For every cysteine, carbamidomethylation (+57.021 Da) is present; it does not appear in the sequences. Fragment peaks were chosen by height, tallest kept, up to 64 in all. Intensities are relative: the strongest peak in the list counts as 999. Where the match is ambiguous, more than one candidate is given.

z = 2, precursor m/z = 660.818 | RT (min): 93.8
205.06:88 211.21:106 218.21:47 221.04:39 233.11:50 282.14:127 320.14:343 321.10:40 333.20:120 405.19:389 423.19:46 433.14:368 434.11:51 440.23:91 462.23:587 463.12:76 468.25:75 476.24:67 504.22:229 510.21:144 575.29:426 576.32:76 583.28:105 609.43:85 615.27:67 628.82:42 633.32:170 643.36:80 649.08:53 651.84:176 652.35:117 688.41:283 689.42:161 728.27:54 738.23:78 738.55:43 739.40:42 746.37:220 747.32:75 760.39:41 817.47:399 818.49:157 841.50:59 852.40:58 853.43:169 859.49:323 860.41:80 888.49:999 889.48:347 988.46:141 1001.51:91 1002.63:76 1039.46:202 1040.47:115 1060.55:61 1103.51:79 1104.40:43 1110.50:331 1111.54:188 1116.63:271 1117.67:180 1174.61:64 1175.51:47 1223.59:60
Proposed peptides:
1. GM[Oxidation]DIAELIEDAK | almost certain
Modifications: oxidation on M2
Molecular formula: C55H93N13O22S
Explained intensity: 73%
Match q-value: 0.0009
Protein match: Thioredoxin domain-containing protein (AB1Y20_000819, A0AB34K6I6)
Protein positions: 42-53
Protein's organism: Prymnesium parvum
Stretches of unproven order: G1-M2
Peak identities:
205.06 88 b2+
211.21 106 unknown
218.21 47 y2+
221.04 39 unknown
233.11 50 unknown
282.14 127 unknown
320.14 343 b3+
321.10 40 unknown
333.20 120 y3+
405.19 389 a4+
423.19 46 unknown
433.14 368 b4+
434.11 51 b4+ isotope
440.23 91 unknown
462.23 587 y4+
463.12 76 y4+ isotope
468.25 75 unknown
476.24 67 a5+
504.22 229 b5+
510.21 144 unknown
575.29 426 y5+
576.32 76 y5+ isotope
583.28 105 unknown
609.43 85 unknown
615.27 67 b6-H2O+
628.82 42 unknown
633.32 170 b6+
643.36 80 unknown
649.08 53 unknown
651.84 176 parent-H2O++
652.35 117 unknown
688.41 283 y6+
689.42 161 y6+ isotope
728.27 54 b7-H2O+
738.23 78 unknown
738.55 43 unknown
739.40 42 unknown
746.37 220 b7+
747.32 75 b7+ isotope
760.39 41 unknown
817.47 399 y7+
818.49 157 y7+ isotope
841.50 59 b8-H2O+
852.40 58 unknown
853.43 169 unknown
859.49 323 b8+
860.41 80 b8+ isotope
888.49 999 y8+
889.48 347 y8+ isotope
988.46 141 b9+
1001.51 91 y9+
1002.63 76 unknown
1039.46 202 unknown
1040.47 115 unknown
1060.55 61 unknown
1103.51 79 b10+
1104.40 43 b10+ isotope
1110.50 331 unknown
1111.54 188 unknown
1116.63 271 y10+
1117.67 180 y10+ isotope
1174.61 64 b11+
1175.51 47 b11+ isotope
1223.59 60 unknown

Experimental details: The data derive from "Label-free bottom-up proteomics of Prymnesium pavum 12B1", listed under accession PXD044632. The sample comes from Prymnesium parvum. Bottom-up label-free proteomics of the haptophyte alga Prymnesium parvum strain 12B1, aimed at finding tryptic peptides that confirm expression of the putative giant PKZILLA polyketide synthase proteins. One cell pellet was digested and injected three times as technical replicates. Sample details: strain: 12B1; material: lyophilized cell pellet; extract: tryptic peptides (urea/SDS lysate). Protease used: trypsin. The spectra come from Orbitrap Fusion, and fragmentation was by CID. Fragment m/z values are accurate only to about 0.5.